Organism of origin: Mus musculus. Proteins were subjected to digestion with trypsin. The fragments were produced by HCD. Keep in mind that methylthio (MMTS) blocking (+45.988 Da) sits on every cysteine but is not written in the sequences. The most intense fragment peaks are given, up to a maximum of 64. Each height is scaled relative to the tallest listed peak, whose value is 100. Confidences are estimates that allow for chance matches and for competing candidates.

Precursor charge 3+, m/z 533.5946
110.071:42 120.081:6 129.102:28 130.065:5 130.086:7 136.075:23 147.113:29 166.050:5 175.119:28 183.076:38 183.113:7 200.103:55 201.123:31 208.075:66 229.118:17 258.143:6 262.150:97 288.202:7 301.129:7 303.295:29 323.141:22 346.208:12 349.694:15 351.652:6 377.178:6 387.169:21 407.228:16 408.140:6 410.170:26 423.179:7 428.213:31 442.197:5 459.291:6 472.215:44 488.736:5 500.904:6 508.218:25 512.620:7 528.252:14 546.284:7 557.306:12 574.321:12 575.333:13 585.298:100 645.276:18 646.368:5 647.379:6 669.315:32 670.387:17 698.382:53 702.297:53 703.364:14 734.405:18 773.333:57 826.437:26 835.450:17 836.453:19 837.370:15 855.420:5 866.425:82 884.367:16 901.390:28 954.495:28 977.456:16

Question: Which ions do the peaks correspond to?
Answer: y(1) 175.119, y(2) 262.150, y(3) 377.178, y(4) 508.218, y(5) 645.276, y(5)++ 323.141, y(6) 702.297, y(6)++ 351.652, y(7) 773.333, y(7)++ 387.169, y(8) 901.390, b(4) 472.215, b(5) 585.298, b(6) 698.382, b(6)++ 349.694, b(7) 826.437, b(9) 954.495, b(10)++ 546.284, b(12)++ 669.315, y(8)-NH3 884.367, y(8)-H2O++ 442.197, a(5) 557.306, a(6) 670.387, internal-QA 200.103, imm. H 110.071

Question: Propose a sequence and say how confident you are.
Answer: RDAELIQAGHMDSR - almost certain, 99%